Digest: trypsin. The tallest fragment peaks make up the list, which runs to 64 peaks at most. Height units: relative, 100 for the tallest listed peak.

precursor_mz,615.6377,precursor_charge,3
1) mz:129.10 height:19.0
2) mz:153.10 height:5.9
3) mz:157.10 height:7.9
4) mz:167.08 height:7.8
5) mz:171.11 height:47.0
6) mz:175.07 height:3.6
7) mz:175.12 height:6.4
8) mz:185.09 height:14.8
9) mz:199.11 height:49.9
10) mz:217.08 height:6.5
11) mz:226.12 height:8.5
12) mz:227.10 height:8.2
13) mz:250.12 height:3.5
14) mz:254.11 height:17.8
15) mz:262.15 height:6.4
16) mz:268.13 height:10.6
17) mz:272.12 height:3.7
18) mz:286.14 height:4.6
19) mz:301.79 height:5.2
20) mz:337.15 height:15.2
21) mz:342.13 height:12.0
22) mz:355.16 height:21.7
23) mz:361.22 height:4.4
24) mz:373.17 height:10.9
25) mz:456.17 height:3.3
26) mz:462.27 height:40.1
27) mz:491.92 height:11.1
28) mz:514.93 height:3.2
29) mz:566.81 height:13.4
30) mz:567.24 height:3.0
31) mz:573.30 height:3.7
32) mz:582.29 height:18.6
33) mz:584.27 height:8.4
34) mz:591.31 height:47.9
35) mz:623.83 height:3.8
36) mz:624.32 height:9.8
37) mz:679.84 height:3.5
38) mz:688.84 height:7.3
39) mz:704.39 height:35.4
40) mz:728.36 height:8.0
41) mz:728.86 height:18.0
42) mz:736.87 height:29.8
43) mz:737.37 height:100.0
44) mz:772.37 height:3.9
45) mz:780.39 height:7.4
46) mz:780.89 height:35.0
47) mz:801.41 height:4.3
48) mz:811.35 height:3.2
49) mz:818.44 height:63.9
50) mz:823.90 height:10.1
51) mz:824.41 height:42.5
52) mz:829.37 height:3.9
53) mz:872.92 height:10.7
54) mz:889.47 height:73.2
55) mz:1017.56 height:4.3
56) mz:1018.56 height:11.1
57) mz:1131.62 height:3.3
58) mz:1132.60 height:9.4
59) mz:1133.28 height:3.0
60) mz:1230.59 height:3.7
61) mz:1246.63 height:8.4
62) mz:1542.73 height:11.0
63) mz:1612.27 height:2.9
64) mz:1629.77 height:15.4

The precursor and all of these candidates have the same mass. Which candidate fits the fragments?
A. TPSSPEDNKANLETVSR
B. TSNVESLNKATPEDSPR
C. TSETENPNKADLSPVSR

The peptide is TPSSPEDNKANLETVSR (A).

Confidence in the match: 99%
Fragment ions: internal PS-CO = 157.10; internal PS-H2O = 167.08; a2 = 171.11; internal SS = 175.07; y1 = 175.12; internal PS = 185.09; b2 = 199.11; internal PE = 227.10; internal PSS-H2O = 254.11; y2 = 262.15; b3-H2O = 268.13; internal PSS = 272.12; b3 = 286.14; internal PED = 342.13; b4-H2O = 355.16; y3 = 361.22; b4 = 373.17; internal PEDN = 456.17; y4 = 462.27; y5-H2O = 573.30; internal PEDNK = 584.27; y5 = 591.31; y11^2 = 623.83; y12-NH3^2 = 679.84; y6 = 704.39; y13-NH3^2 = 728.36; y13^2 = 736.87; y14^2 = 780.39; y7-NH3 = 801.41; y7 = 818.44; y15^2 = 823.90; y8 = 889.47; y9 = 1017.56; y10 = 1131.62; y11 = 1246.63; y14-NH3 = 1542.73; y15-NH3 = 1629.77